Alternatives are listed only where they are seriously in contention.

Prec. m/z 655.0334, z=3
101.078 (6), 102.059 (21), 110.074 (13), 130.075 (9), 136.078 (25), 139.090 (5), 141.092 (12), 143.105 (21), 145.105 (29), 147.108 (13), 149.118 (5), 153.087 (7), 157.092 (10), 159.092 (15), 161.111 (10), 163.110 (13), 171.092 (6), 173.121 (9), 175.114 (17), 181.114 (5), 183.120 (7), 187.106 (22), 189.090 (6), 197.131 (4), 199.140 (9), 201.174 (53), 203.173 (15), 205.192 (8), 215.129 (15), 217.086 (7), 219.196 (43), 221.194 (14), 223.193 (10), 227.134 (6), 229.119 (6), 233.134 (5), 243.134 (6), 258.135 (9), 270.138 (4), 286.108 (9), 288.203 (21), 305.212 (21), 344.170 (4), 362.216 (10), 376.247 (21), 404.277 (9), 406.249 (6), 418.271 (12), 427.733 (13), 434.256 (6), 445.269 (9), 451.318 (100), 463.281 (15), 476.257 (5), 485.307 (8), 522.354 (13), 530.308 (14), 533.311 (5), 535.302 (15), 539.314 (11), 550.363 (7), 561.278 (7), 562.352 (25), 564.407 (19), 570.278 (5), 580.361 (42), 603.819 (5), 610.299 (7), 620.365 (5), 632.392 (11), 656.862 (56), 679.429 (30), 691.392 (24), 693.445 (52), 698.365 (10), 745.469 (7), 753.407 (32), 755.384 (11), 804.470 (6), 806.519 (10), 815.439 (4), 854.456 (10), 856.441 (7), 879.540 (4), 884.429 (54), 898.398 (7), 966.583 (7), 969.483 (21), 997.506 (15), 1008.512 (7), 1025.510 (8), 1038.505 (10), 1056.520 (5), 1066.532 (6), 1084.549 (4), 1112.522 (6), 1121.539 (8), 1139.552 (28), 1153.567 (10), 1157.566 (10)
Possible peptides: {"[+304.2054]-AYDVTDSTILEK[+304.2054]": "confident"}
Explained intensity: 29%; Bond coverage: 10 of 11; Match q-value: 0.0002; Residues whose order the peaks leave open: D3-V4
Ions assigned: {"y1": 451.318, "y3": 693.445, "y2": 580.361, "b4": 753.407, "b8-18": 1139.552, "y2-18": 562.352, "immonium Y": 136.078, "b1": 376.247, "b6": 969.483, "cleaved tag": 305.212, "b2": 539.314, "b7-18": 1038.505, "b5": 854.456, "b8": 1157.566, "b7": 1056.520}

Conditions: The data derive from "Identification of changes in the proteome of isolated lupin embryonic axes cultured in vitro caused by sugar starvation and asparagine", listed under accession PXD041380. Species in the dataset: Lupinus albus and Lupinus mutabilis. Sample conditions: material: embryonic axes; time: 96 h in vitro culture; medium: Heller medium. Protein cleavage by trypsin. The mass spectrometer used for acquisition was Q Exactive.